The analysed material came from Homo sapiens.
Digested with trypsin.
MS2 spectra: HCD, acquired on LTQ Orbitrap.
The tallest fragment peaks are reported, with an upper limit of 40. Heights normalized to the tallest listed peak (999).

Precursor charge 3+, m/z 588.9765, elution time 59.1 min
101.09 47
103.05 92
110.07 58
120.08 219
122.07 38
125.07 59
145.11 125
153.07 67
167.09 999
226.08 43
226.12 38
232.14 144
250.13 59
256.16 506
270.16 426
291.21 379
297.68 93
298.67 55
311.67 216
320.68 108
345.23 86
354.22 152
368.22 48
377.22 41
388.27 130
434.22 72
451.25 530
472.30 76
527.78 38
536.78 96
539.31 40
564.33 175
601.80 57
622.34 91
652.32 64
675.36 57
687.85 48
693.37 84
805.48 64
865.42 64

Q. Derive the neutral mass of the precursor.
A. Applying (m/z − 1.00728) × 3 yields 1763.908 Da.

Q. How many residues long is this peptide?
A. 12 amino acid residues.

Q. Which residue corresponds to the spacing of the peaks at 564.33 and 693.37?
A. The distance between the peaks is 129.04, which fits the residue mass of glutamate (E), 129.04.

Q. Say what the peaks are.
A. 110.07 (immonium H) | 120.08 (immonium F) | 145.11 (cleaved tag) | 232.14 (b1) | 270.16 (b3²⁺) | 291.21 (y1) | 311.67 (b4-H2O²⁺) | 320.68 (b4²⁺) | 345.23 (b2) | 368.22 (b5-H2O²⁺) | 377.22 (b5²⁺) | 434.22 (y2-NH3) | 451.25 (y2) | 527.78 (b8-H2O²⁺) | 536.78 (b8²⁺) | 539.31 (b3) | 564.33 (y3) | 622.34 (b4-H2O) | 675.36 (y4-H2O) | 693.37 (y4) | 865.42 (y6)

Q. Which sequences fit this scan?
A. (itraq4)-SLH(cam)TLFGDELC(cam)K(itraq4) (0.90)

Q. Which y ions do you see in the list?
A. y1, y2, y3, y4 and y6.

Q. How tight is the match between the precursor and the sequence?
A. m/z calculated: 588.9779. Resulting error: -2.4 ppm.

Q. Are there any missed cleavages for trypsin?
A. Zero.

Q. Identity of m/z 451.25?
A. Peak m/z 451.25 -> y2: the last 2 residues (CK), charge 1+.